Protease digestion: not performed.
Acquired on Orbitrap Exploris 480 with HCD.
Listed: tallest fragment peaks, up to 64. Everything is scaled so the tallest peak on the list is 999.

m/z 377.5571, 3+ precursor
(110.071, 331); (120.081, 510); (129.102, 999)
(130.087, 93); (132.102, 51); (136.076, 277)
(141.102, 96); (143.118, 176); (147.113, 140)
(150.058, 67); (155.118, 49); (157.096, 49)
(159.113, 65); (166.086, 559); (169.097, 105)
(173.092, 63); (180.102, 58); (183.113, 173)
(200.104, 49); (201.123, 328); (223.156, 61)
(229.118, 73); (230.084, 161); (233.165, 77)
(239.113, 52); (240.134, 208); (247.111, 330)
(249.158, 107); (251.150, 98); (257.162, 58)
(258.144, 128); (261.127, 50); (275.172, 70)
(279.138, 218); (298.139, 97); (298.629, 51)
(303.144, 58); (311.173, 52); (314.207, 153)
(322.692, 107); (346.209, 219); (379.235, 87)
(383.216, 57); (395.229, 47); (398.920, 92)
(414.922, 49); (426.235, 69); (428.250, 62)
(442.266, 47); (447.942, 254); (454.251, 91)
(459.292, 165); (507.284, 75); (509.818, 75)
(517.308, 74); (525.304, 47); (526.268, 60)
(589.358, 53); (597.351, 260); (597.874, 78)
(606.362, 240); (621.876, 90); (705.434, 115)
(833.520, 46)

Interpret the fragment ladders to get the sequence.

The precursor, m/z 377.5571 with charge state 3+, has neutral mass 1129.649 Da.

y series, read from the C-terminus, starting from water plus a proton (19.018):
y1 147.113: +128.095 = K
y2 275.172: +128.059 = Q
y3 346.209: +71.037 = A
y4 459.292: +113.083 = L/I
y5 606.362: +147.070 = F
y6 705.434: +99.072 = V
y7 833.520: +128.086 = K
Spacing between the final y ion and MH+: 297.14 = an unassigned stretch

b-ion series, N-terminus onward, starting at 1.007 (a proton):
b2 169.097: +168.090 = tentatively A + P, order unknown
b3 298.139: +129.042 = E
b4 426.235: +128.096 = K
b5 525.304: +99.069 = V

The steps fix [168.090 Da]EKVFLAQK, where a mass stands for residues that they leave open. I and L are not distinguished.

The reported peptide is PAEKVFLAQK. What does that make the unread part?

168.090 Da is PA, whose residues add up to 168.090.
Peptide mass: 1129.650 Da (calculated).

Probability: 0.99
Labelled peaks:
* 120.081 = imm F
* 129.102 = y_1-H2O
* 130.087 = y_1-NH3
* 141.102 = a_2
* 147.113 = y_1
* 169.097 = b_2
* 257.162 = y_2-H2O
* 258.144 = y_2-NH3
* 275.172 = y_2
* 298.139 = b_3
* 346.209 = y_3
* 426.235 = b_4
* 428.250 = int(AEKV)
* 442.266 = y_4-NH3
* 459.292 = y_4
* 517.308 = y_9 2+
* 525.304 = b_5
* 606.362 = y_5
* 705.434 = y_6
* 833.520 = y_7